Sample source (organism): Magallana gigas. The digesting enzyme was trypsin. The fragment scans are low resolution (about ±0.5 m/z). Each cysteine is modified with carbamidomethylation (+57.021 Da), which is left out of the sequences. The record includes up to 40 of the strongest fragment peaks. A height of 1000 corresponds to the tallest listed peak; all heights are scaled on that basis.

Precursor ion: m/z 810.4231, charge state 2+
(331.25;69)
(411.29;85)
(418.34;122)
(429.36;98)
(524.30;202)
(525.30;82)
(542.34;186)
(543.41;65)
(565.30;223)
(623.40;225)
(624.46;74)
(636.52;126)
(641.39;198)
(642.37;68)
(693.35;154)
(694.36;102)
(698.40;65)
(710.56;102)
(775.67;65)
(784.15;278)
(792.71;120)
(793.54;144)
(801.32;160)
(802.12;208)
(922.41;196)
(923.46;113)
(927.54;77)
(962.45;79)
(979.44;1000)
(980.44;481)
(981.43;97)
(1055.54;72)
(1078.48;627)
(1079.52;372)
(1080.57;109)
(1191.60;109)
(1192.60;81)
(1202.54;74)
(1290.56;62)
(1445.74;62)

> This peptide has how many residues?
It contains 16 residues.

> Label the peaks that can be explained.
331.25,y3
418.34,y4
565.30,y5
636.52,y6
693.35,y7
922.41,y9
979.44,y10
1078.48,y11
1191.60,y12
710.56,y14++
429.36,b4
542.34,b5
641.39,b6
698.40,b7
927.54,b9
1055.54,b11
1202.54,b12
1445.74,b15
962.45,y10-NH3
411.29,b4-H2O
524.30,b5-H2O
623.40,b6-H2O
801.32,parent-H2O++
525.30,b5-H2O 13C
543.41,b5 13C
624.46,b6-H2O 13C
642.37,b6 13C
923.46,y9 13C
980.44,y10 13C
1079.52,y11 13C
1192.60,y12 13C

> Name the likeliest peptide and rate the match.
TVDLIVGNDGAFSGVR - 99%

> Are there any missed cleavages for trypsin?
Count: 0.

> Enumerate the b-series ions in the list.
b4, b5, b6, b7, b9, b11, b12 and b15.

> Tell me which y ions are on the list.
y3, y4, y5, y6, y7, y9, y10, y11, y12 and y14.

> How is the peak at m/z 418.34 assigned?
For m/z 418.34, the assignment is y4: the last 4 residues (SGVR), charge 1+.